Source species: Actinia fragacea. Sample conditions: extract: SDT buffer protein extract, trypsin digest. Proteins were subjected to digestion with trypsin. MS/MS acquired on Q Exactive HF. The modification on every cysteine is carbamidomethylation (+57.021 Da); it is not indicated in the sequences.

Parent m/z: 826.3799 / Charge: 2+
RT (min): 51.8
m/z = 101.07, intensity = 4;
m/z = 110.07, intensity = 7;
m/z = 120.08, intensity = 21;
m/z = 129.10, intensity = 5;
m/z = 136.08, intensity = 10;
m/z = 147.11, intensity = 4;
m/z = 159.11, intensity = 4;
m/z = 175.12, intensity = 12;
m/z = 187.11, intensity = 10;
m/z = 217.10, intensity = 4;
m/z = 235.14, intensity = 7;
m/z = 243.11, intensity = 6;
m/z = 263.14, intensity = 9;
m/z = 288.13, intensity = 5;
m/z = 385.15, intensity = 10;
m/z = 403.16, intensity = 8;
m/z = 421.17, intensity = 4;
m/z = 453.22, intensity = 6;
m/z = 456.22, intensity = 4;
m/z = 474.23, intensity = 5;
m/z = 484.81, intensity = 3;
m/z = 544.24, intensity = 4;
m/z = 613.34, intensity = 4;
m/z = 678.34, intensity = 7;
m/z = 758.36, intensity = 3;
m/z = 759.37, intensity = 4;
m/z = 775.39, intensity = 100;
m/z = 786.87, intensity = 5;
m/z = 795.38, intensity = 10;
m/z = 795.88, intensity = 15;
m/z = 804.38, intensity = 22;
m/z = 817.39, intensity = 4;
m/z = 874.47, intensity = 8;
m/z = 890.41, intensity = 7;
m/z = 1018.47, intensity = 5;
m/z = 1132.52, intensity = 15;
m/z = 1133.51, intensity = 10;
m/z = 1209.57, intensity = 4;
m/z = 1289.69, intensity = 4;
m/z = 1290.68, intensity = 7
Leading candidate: EGFSVNQDPPQFMR
Probability: 99%
Other candidates: -
Mods: none
Elemental formula: C72H106N20O23S
Mass error: -0.5 ppm
Share of listed intensity explained: 55%
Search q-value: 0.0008
Peak annotations: {"101.07": "Q immonium", "120.08": "F immonium", "159.11": "internal SV-CO", "175.12": "y1", "187.11": "internal SV", "243.11": "internal NQ", "403.16": "b4-H2O", "421.17": "b4", "453.22": "y3", "678.34": "y5", "758.36": "y6-NH3", "775.39": "y6", "890.41": "y7", "1018.47": "y8", "1132.52": "y9"}